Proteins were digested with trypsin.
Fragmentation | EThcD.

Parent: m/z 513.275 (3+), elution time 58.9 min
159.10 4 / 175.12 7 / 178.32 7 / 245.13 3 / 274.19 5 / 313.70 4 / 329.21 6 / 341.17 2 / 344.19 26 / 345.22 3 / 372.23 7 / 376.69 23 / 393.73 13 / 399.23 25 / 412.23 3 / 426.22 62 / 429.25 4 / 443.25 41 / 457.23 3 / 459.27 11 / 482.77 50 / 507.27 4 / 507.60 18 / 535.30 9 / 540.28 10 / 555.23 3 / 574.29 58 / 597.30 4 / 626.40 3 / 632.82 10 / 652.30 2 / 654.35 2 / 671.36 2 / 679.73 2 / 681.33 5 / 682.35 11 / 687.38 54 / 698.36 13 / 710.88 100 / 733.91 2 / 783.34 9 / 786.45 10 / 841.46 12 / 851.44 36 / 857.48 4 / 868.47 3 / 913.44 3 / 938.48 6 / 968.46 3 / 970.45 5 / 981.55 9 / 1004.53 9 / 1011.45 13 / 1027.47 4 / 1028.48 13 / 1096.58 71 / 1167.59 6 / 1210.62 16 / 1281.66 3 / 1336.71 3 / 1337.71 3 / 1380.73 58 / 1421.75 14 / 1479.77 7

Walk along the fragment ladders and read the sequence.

Precursor m/z 513.275, charge 3+, neutral mass 1536.803 Da.

In the y series, reading runs from the C-terminus and begins at water plus a proton (19.018):
y1 175.12: +156.10 = R
y2 274.19: +99.07 = V
y3 345.22: +71.03 = A
y4 459.27: +114.05 = N
y5 574.29: +115.02 = D
y6 687.38: +113.09 = L/I
y7 786.45: +99.07 = V
y8 857.48: +71.03 = A
Subtracting the last y ion from MH+: 680.33 = a stretch that the mass alone does not identify

b ladder as read from the N-terminus, with a proton (1.007) as the base:
b ion 681.33: +680.32 = a stretch that the mass alone does not identify
b ion 851.44: +170.11 = a mass that would fit A + V, or G + L/I

Reading, N- to C-terminus: <680.32>AVLDNAVR (unresolved stretches are given as masses). L stands for leucine or isoleucine, which have the same mass.

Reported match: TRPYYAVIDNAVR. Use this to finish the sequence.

- TRPYY: calculated 680.328, observed 680.32
The whole peptide comes to 1536.805 Da, against 1536.803 measured.

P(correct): 99%
Assigned peaks:
710.88 z12++
1096.58 c9
426.22 b7++
574.29 y5
1380.73 c12
687.38 y6
482.77 b8++
443.25 z4
851.44 b7
344.19 y6++
376.69 b6++
507.60 p-NH3+++
1210.62 c10
1421.75 z12+H
698.36 c5
393.73 y7++
841.46 z8
459.27 y4
682.35 b12++
786.45 y7
632.82 b11++
540.28 b9++
535.30 c4
981.55 c8
1004.53 z9
175.12 y1
372.23 c3
1167.59 z10
329.21 z3
274.19 y2
681.33 b5
159.10 z1
857.48 y8
597.30 b10++
507.27 p-H2O+++
429.25 y8++
1281.66 c11
345.22 y3
868.47 c7
671.36 z6
341.17 b5++